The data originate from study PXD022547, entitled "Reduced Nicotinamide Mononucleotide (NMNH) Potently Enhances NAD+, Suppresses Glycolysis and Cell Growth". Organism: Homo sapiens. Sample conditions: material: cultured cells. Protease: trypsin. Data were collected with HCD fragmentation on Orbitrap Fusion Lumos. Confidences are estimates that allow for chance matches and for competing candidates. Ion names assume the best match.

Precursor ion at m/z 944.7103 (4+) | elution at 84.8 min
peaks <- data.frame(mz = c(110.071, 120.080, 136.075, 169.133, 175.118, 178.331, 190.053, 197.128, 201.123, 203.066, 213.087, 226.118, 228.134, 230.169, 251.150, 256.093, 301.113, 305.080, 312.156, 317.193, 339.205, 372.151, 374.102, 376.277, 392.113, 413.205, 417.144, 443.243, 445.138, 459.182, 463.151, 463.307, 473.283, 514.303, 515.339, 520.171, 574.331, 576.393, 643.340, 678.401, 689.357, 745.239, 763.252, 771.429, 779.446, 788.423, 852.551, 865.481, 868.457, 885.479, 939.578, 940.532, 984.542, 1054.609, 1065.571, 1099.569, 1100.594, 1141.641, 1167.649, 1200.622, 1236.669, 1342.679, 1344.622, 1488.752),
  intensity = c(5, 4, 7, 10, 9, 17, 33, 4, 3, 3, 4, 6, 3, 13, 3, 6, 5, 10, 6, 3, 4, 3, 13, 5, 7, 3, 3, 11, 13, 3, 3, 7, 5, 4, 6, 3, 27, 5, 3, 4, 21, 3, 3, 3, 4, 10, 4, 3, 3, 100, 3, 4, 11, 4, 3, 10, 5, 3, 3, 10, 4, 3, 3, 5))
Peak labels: 175.118 y1; 317.193 y3; 473.283 y5; 574.331 y6; 689.357 y7; 788.423 y8; 885.479 y9; 443.243 y9++; 984.542 y10; 1099.569 y11; 1200.622 y12; 190.053 b1; 305.080 b2; 392.113 b3; 463.151 b4; 520.171 b5; 763.252 b7; 868.457 y9-NH3; 374.102 b3-H2O; 445.138 b4-H2O; 745.239 b7-H2O; 169.133 internal-VP-CO; 197.128 internal-VP; 201.123 internal-LS; 203.066 internal-DS; 228.134 internal-IN; 301.113 internal-GQD; 312.156 internal-DVP; 372.151 internal-AGQD; 413.205 internal-TDVP; 852.551 internal-PNK(tmt)GLL; 230.169 tag ion
Best hit: (ac)-M(ox)DSAGQDINLNSPNK(tmt)GLLSDSMTDVPVDTGVAAR
Reliability: almost certain
Formula: C153[13C]4H260N43[15N]O59S2; Monoisotopic mass: 3774.8243 Da; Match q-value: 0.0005; Organism: Homo sapiens; Neutral mass: 3774.812 Da